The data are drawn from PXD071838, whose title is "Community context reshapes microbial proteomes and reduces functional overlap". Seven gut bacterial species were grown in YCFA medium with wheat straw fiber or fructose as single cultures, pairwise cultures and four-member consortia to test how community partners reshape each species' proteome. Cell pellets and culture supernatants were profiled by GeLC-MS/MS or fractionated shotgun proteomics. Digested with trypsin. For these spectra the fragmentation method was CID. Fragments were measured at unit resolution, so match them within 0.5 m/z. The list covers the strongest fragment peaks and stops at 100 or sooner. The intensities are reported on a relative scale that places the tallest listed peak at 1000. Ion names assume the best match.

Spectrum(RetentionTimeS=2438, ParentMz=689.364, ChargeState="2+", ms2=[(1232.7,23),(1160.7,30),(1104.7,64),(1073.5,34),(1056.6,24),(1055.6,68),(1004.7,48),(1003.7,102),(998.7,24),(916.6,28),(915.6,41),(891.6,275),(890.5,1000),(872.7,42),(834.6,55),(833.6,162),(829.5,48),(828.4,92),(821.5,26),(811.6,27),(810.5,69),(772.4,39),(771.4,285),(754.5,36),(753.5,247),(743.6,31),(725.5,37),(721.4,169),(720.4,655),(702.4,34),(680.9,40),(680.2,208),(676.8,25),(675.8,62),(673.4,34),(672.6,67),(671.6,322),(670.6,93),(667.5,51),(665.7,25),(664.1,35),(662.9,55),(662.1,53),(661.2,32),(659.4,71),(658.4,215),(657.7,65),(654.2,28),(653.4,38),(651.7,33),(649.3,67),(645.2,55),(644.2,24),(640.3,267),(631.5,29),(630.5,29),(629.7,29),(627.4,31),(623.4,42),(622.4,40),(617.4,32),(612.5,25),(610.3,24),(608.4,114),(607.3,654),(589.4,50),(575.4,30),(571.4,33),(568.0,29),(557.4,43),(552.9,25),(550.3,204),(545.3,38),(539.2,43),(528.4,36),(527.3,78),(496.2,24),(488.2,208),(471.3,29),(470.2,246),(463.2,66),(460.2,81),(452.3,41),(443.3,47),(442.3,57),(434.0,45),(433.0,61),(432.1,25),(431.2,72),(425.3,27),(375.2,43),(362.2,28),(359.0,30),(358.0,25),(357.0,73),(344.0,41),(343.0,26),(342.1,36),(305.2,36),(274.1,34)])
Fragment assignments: 890.5 -> y10, 720.4 -> y8, 607.3 -> y7, 771.4 -> b8, 891.6 -> y10 iso1, 640.3 -> b7-H2O, 753.5 -> b8-H2O, 470.2 -> b5-H2O, 658.4 -> b7, 680.2 -> precursor-H2O^2+, 488.2 -> b5, 550.3 -> y6, 721.4 -> y8 iso1, 833.6 -> y9, 608.4 -> y7 iso1, 1003.7 -> y11, 828.4 -> b9, 460.2 -> a5, 527.3 -> b6-H2O, 659.4 -> b7 iso1, 810.5 -> b9-H2O, 1055.6 -> b12-H2O, 463.2 -> y5, 834.6 -> y9 iso1, 589.4 -> y7-H2O, 829.5 -> b9 iso1, 1004.7 -> y11 iso1, 375.2 -> b4, 915.6 -> b10, 772.4 -> b8 iso1, 545.3 -> b6, 528.4 -> b6-H2O iso1, 754.5 -> b8-H2O iso1, 305.2 -> y3, 702.4 -> y8-H2O, 274.1 -> b3, 1073.5 -> b12, 471.3 -> b5-H2O iso1, 362.2 -> y4, 916.6 -> b10 iso1, 811.6 -> b9-H2O iso1, 1056.6 -> b12-H2O iso1
Peptide call: SGETIGIIGSTGSAK
Est. probability: 99%
Modified residues: none | Formula: C57H100N16O23 | Calculated mass: 1376.7147 Da | Backbone bonds with an ion: 10 of 14 | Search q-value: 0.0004 | From protein: ATP-binding cassette, subfamily B (SAMN02745229_00583, A0A1M5TP92) | Organism: Butyrivibrio fibrisolvens